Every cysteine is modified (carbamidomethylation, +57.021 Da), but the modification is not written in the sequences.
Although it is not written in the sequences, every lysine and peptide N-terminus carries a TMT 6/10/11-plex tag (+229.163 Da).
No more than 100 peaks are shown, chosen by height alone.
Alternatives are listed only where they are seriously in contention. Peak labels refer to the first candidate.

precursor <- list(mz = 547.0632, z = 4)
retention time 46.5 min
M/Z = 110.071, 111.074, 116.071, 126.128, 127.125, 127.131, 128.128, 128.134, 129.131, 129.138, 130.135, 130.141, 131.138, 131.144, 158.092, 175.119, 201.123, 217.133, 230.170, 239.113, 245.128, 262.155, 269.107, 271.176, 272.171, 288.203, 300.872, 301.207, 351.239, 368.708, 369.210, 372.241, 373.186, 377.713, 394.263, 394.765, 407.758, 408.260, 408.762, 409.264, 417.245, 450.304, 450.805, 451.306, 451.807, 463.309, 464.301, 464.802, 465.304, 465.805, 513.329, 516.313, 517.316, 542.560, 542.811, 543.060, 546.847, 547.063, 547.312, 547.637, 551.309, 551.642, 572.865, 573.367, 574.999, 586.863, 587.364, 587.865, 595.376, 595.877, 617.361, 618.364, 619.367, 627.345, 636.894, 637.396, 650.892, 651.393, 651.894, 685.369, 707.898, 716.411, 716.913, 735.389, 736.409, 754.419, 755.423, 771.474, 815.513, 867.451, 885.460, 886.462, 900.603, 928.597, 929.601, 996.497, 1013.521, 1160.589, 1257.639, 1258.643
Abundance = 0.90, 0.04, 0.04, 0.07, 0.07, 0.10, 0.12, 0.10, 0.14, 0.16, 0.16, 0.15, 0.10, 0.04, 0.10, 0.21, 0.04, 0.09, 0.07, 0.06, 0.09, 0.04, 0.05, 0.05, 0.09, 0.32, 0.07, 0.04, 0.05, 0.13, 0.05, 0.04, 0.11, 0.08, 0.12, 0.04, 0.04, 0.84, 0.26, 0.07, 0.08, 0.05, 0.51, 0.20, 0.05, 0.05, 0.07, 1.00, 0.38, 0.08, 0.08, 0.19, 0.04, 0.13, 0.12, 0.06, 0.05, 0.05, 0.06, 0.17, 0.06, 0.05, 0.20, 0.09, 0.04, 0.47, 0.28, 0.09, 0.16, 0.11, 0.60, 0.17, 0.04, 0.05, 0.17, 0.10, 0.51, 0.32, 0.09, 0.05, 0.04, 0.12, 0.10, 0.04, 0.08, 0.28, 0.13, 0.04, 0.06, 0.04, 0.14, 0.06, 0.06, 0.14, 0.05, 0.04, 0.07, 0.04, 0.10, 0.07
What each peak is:
110.071: imm H
111.074: imm H isotope
126.128: reporter
127.125: reporter
127.131: reporter
128.128: reporter
128.134: reporter
129.131: reporter
129.138: reporter
130.135: reporter
130.141: reporter
131.138: reporter
131.144: reporter
158.092: y1-NH3
175.119: y1
201.123: int. TV
217.133: int. PF-CO
230.170: intact tag
239.113: int. HT
245.128: int. PF
269.107: int. MH
271.176: y2-NH3
288.203: y2
351.239: b2++
368.708: y6-H2O++
369.210: y6-H2O++ isotope
373.186: int. PFQ
377.713: y6++
408.260: b3++
408.762: b3++ isotope
409.264: b3++ 2nd isotope
417.245: y3
464.802: b4++
465.304: b4++ isotope
465.805: b4++ 2nd isotope
513.329: b5++
516.313: y4
517.316: y4 isotope
542.560: prec-H2O++++
542.811: prec-NH3++++
543.060: prec-NH3++++ isotope
547.063: prec++++
547.312: prec++++ isotope
586.863: b6++
587.364: b6++ isotope
587.865: b6++ 2nd isotope
617.361: y5
618.364: y5 isotope
619.367: y5 2nd isotope
650.892: b7++
651.393: b7++ isotope
651.894: b7++ 2nd isotope
707.898: b8-NH3++
716.411: b8++
716.913: b8++ isotope
736.409: y6-H2O
754.419: y6
755.423: y6 isotope
815.513: b3
867.451: y7-H2O
885.460: y7
886.462: y7 isotope
900.603: a4
928.597: b4
929.601: b4 isotope
996.497: y8-NH3
1013.521: y8
1160.589: y9
1257.639: y10
1258.643: y10 isotope
Ranking: {"KNNIPFQMHTVELR": "near certain, 99%"}
Modified residues: only the fixed ones
Formula: C92[13C]8H163N25[15N]2O25S
Share of listed intensity explained: 80%
Cleavages seen: 12 of 13
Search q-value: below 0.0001
Protein's organism: Mus musculus
Precursor neutral mass: 2184.224 Da
Order not fixed by the main ion series: K1-N2

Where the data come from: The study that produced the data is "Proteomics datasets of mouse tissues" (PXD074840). The sample comes from Mus musculus. The sample: strain: C57BL/6N; sex: male and female mixed in TMT set. Digestion was done with trypsin. Spectra were recorded on Orbitrap Exploris 240 using HCD fragmentation.